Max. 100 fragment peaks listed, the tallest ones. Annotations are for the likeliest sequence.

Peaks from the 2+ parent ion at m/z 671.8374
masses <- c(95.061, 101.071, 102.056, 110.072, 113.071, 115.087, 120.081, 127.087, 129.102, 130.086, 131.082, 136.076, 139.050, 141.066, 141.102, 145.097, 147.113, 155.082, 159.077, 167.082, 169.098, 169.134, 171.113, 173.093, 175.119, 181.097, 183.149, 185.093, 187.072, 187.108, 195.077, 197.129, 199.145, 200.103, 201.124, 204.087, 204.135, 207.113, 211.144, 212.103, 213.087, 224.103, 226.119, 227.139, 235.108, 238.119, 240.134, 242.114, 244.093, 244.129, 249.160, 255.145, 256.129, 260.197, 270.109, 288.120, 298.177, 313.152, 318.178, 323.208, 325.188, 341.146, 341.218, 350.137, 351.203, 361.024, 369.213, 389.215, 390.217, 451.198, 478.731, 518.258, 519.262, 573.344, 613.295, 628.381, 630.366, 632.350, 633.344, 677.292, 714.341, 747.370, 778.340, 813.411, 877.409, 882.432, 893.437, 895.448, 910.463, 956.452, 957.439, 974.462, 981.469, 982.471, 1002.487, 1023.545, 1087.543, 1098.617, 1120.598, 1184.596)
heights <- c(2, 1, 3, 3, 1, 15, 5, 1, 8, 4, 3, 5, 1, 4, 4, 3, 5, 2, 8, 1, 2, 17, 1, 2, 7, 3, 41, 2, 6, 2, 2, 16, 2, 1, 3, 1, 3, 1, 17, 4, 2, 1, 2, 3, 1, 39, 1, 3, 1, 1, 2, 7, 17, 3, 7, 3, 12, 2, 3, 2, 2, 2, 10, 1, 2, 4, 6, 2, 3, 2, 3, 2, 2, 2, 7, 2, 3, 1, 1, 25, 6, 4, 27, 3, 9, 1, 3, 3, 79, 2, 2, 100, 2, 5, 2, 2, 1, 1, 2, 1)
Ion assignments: 102.056 = Imm-E, 131.082 = a2+, 141.066 = b2-H2O+, 159.077 = b2+, 175.119 = y1+, 238.119 = b3-H2O+, 256.129 = b3+, 298.177 = int. PVT, 341.218 = a4+, 351.203 = b4-H2O+, 369.213 = b4+, 451.198 = y3+, 478.731 = y8-H2O++, 613.295 = y5-CH4SO+, 677.292 = y5+, 714.341 = y6-CH4SO+, 778.340 = y6+, 813.411 = y7-CH4SO+, 877.409 = y7+, 910.463 = y8-CH4SO+, 956.452 = y8-H2O+, 957.439 = y8-NH3+, 974.462 = y8+, 1023.545 = y9-CH4SO+, 1087.543 = y9+, 1120.598 = y10-CH4SO+, 1184.596 = y10+
First choice: GTPLPVTPEM(ox)ER
Assignment confidence: very strong, 99%
Theoretical neutral mass: 1341.6599 Da
Precursor error: +0.3 ppm
Explained intensity: 58%
Cleavages seen: 8 of 11
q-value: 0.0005
Order not shown by the fragments: G1-T2, P8-E9, M10-E11

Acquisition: Organisms in this study: Homo sapiens and Mus musculus. The sample: strain: C2 myotubes; material: myotube lysate pull-down eluate (gel band). The protein sample was treated with trypsin for digestion. MS instrument: Q Exactive. Note that fragments of known charge are reported as if singly charged.